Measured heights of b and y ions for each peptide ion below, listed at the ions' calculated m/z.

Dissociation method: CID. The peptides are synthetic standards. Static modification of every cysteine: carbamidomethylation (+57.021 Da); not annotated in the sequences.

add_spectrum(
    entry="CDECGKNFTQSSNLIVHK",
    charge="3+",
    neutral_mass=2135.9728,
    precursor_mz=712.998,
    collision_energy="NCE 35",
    data=[(248.666, 1, "y4++"), (276.065, 20, "b2"), (284.172, 17, "y2"), (362.229, 6, "y6++"), (383.240, 24, "y3"), (405.107, 31, "b3"), (432.652, 4, "b7++"), (449.261, 9, "y8++"), (496.324, 27, "y4"), (506.187, 9, "b8++"), (513.291, 20, "y9++"), (556.710, 13, "b9++"), (563.814, 17, "y10++"), (565.138, 19, "b4"), (609.408, 19, "y5"), (620.740, 19, "b10++"), (622.160, 7, "b5"), (637.349, 10, "y11++"), (664.256, 26, "b11++"), (694.370, 16, "y12++"), (723.451, 24, "y6"), (750.255, 14, "b6"), (758.418, 6, "y13++"), (764.793, 7, "b13++"), (786.928, 43, "y14++"), (810.483, 41, "y7"), (821.335, 44, "b14++"), (864.297, 16, "b7"), (866.944, 37, "y15++"), (877.877, 19, "b15++"), (897.515, 100, "y8"), (927.411, 11, "b16++"), (931.465, 71, "y16++"), (988.978, 10, "y17++"), (995.941, 41, "b17++"), (1011.366, 20, "b8"), (1025.574, 44, "y9"), (1112.414, 17, "b9"), (1126.621, 17, "y10"), (1240.472, 7, "b10"), (1273.690, 3, "y11"), (1414.536, 1, "b12")]
)

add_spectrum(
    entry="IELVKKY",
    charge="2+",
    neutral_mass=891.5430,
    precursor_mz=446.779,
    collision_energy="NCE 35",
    data=[(182.081, 20, "y1"), (243.134, 53, "b2"), (310.176, 14, "y2"), (325.715, 14, "y5++"), (356.218, 23, "b3"), (390.237, 17, "y6++"), (438.271, 50, "y3"), (455.286, 5, "b4"), (537.340, 23, "y4"), (583.381, 2, "b5"), (650.424, 100, "y5"), (711.476, 18, "b6"), (779.466, 17, "y6")]
)

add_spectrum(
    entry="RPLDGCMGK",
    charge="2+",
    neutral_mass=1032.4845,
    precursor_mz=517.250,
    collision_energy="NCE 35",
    data=[(204.134, 18, "y2"), (248.106, 3, "y4++"), (254.161, 6, "b2"), (270.150, 2, "b5++"), (276.617, 5, "y5++"), (335.175, 14, "y3"), (350.166, 3, "b6++"), (367.245, 12, "b3"), (390.673, 3, "y7++"), (415.686, 5, "b7++"), (439.199, 9, "y8++"), (444.197, 9, "b8++"), (482.272, 100, "b4"), (495.205, 28, "y4"), (539.294, 5, "b5"), (552.227, 88, "y5"), (667.254, 12, "y6"), (699.324, 28, "b6"), (780.338, 6, "y7"), (830.365, 45, "b7"), (877.391, 31, "y8"), (887.386, 54, "b8")]
)

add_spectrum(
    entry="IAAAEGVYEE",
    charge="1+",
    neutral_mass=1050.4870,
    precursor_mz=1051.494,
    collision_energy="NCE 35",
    data=[(440.166, 5, "y3"), (456.245, 4, "b5"), (513.267, 6, "b6"), (539.235, 2, "y4"), (596.256, 5, "y5"), (612.335, 50, "b7"), (725.299, 17, "y6"), (775.398, 53, "b8"), (796.336, 15, "y7"), (867.373, 15, "y8"), (904.441, 100, "b9"), (938.410, 1, "y9")]
)

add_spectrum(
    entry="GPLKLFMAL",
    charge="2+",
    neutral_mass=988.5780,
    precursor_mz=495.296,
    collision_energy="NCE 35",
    data=[(155.081, 4, "b2"), (203.139, 47, "y2"), (268.166, 9, "b3"), (334.180, 22, "y3"), (394.230, 3, "b7++"), (396.261, 25, "b4"), (418.259, 2, "y7++"), (429.749, 62, "b8++"), (466.786, 16, "y8++"), (481.248, 16, "y4"), (509.345, 17, "b5"), (594.332, 11, "y5"), (656.413, 37, "b6"), (722.427, 19, "y6"), (787.453, 77, "b7"), (835.511, 11, "y7"), (858.491, 100, "b8")]
)

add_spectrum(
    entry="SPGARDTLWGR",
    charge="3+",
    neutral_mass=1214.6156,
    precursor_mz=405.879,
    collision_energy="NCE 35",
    data=[(185.092, 5, "b2"), (209.614, 2, "y3++"), (232.140, 3, "y2"), (292.643, 1, "b6++"), (343.167, 3, "b7++"), (399.709, 16, "b8++"), (418.220, 18, "y3"), (452.243, 2, "y7++"), (487.762, 6, "y8++"), (492.749, 1, "b9++"), (516.273, 100, "y9++"), (531.304, 2, "y4"), (564.799, 12, "y10++"), (632.352, 1, "y5"), (685.326, 1, "b7"), (798.410, 1, "b8")]
)

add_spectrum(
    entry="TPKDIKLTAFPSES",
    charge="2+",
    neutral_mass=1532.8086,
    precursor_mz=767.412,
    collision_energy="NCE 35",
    data=[(235.092, 2, "y2"), (322.124, 3, "y3"), (327.203, 4, "b3"), (398.750, 1, "b7++"), (419.177, 65, "y4"), (442.230, 8, "b4"), (449.274, 2, "b8++"), (484.792, 4, "b9++"), (490.258, 3, "y9++"), (555.314, 13, "b5"), (558.327, 6, "b10++"), (566.246, 27, "y5"), (604.314, 8, "y11++"), (606.853, 15, "b11++"), (637.283, 13, "y6"), (650.369, 24, "b12++"), (668.361, 76, "y12++"), (683.409, 19, "b6"), (714.890, 67, "b13++"), (716.888, 24, "y13++"), (738.330, 30, "y7"), (796.493, 11, "b7"), (851.415, 12, "y8"), (897.540, 21, "b8"), (968.578, 23, "b9"), (979.509, 13, "y9"), (1092.594, 13, "y10"), (1115.646, 100, "b10"), (1207.620, 11, "y11"), (1299.731, 2, "b12"), (1335.715, 3, "y12")]
)

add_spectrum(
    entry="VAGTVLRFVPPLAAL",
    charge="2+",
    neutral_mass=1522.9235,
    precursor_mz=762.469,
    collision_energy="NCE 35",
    data=[(484.313, 2, "y5"), (581.366, 98, "y6"), (625.885, 5, "b12++"), (661.403, 25, "b13++"), (680.434, 2, "y7"), (697.436, 37, "b7"), (844.504, 2, "b8"), (943.572, 100, "b9"), (983.604, 1, "y9"), (1040.625, 2, "b10"), (1250.762, 2, "b12")]
)

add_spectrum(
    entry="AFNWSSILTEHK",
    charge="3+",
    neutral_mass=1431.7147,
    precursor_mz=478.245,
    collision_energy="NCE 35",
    data=[(219.113, 8, "b2"), (333.156, 1, "b3"), (457.751, 6, "y8++"), (514.262, 2, "y4"), (550.790, 17, "y9++"), (607.812, 100, "y10++"), (627.346, 2, "y5"), (681.346, 11, "y11++"), (914.494, 2, "y8")]
)

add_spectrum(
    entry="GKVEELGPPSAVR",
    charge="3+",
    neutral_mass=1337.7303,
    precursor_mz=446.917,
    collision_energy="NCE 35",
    data=[(173.116, 1, "y3++"), (186.124, 3, "b2"), (265.158, 4, "y5++"), (274.187, 2, "y2"), (285.192, 1, "b3"), (313.685, 100, "y6++"), (328.684, 4, "b6++"), (342.195, 20, "y7++"), (345.224, 3, "y3"), (357.195, 11, "b7++"), (398.737, 6, "y8++"), (405.721, 36, "b8++"), (414.235, 8, "b4"), (432.257, 6, "y4"), (454.248, 2, "b9++"), (463.259, 4, "y9++"), (497.764, 2, "b10++"), (527.780, 2, "y10++"), (529.309, 56, "y5"), (533.282, 1, "b11++"), (543.277, 7, "b5"), (577.314, 8, "y11++"), (582.817, 1, "b12++"), (626.362, 12, "y6"), (656.361, 19, "b6"), (683.383, 5, "y7"), (713.383, 57, "b7")]
)

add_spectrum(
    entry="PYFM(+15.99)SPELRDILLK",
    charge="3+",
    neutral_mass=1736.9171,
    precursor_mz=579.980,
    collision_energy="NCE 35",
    data=[(260.197, 2, "y2"), (261.123, 10, "b2"), (408.192, 4, "b3"), (435.792, 34, "y7++"), (486.365, 5, "y4"), (548.840, 4, "y9++"), (555.227, 3, "b4"), (569.273, 2, "b9++"), (592.356, 7, "y10++"), (626.787, 9, "b10++"), (642.259, 2, "b5"), (665.874, 12, "y11++"), (683.329, 8, "b11++"), (739.312, 100, "b6"), (739.871, 25, "b12++"), (796.413, 5, "b13++"), (820.939, 35, "y13++"), (868.355, 8, "b7"), (870.577, 1, "y7")]
)

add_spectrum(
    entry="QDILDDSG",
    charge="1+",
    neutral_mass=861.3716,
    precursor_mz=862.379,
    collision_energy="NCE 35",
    data=[(357.177, 29, "b3"), (393.125, 5, "y4"), (470.261, 26, "b4"), (506.209, 31, "y5"), (585.288, 34, "b5"), (619.293, 29, "y6"), (700.315, 100, "b6"), (734.320, 7, "y7"), (787.347, 80, "b7")]
)